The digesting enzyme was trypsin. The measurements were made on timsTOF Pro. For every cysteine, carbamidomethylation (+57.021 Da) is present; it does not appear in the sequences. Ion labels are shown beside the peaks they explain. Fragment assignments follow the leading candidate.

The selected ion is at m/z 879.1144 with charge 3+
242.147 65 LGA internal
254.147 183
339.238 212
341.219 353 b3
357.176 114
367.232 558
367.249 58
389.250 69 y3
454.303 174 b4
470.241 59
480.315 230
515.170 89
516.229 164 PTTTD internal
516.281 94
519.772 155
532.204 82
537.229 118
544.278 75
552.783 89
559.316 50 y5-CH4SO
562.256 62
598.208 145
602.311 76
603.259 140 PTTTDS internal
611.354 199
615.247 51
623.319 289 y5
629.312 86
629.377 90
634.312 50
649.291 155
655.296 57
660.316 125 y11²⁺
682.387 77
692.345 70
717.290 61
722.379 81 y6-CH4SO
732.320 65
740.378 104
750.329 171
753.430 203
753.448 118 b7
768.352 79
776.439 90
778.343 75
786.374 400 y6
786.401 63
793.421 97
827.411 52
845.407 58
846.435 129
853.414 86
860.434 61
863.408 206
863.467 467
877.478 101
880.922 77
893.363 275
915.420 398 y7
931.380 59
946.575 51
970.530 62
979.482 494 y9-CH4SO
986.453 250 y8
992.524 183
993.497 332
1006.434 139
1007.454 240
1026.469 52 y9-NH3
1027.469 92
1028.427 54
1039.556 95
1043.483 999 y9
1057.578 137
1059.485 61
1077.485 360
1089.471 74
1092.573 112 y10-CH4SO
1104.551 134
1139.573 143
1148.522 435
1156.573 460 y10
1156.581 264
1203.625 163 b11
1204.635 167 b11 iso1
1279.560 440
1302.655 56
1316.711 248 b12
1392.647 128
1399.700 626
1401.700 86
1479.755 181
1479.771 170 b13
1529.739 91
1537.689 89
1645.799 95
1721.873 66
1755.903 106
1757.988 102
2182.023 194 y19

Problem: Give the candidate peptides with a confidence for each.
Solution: LVQLPTTTDSFLYLGAEYM(ox)STIR [99%]

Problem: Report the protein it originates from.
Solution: Serotransferrin-1 (tf1, P80426, Salmo salar), residues 303 to 325 (not unique: other genes encoding it, 5).

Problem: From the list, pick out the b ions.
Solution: b3, b4, b7, b11, b12 and b13.

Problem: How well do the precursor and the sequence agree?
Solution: -1.4 ppm, based on a calculated m/z of 879.1156.

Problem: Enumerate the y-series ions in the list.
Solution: y3, y5, y6, y7, y8, y9, y10, y11 and y19.